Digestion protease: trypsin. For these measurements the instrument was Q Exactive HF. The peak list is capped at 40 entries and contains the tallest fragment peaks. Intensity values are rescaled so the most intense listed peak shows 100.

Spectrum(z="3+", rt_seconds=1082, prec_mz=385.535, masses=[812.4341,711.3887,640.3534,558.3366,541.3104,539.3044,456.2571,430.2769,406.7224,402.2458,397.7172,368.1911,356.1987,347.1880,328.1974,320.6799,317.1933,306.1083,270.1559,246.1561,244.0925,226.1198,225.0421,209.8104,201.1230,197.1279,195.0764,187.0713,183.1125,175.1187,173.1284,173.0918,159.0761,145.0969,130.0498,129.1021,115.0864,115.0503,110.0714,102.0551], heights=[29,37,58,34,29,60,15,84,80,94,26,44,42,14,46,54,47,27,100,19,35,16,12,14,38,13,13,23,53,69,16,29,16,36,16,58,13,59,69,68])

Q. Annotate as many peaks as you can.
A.
| m/z | ion |
|---|---|
| 175.12 | y1 +R |
| 402.25 | y4 +GGL |
| 539.30 | y5 +H |
| 270.16 | y5++ |
| 640.35 | y6 +T |
| 320.68 | y6++ |
| 711.39 | y7 +A |
| 356.20 | y7++ |
| 812.43 | y8 +T |
| 406.72 | y8++ |
| 456.26 | y9++ +V |
| 115.05 | b2 +GG |
| 244.09 | b3 +E |
| 328.20 | y3-NH3 |
| 397.72 | y8-H2O++ |
| 145.10 | internal TA-CO |
| 159.08 | internal GE-CO |
| 173.09 | internal TA |
| 173.13 | internal VT-CO |
| 183.11 | internal VT-H2O |
| 187.07 | internal GE |
| 201.12 | internal VT |
| 102.06 | immonium E |
| 110.07 | immonium H |

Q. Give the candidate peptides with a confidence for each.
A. GGEVTATHGGLR
Estimated confidence: very strong
Other possibilities: none found

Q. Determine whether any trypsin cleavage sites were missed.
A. It has none.

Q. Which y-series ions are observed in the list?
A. y1, y4, y5, y6, y7, y8 and y9.

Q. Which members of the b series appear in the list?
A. b2 and b3.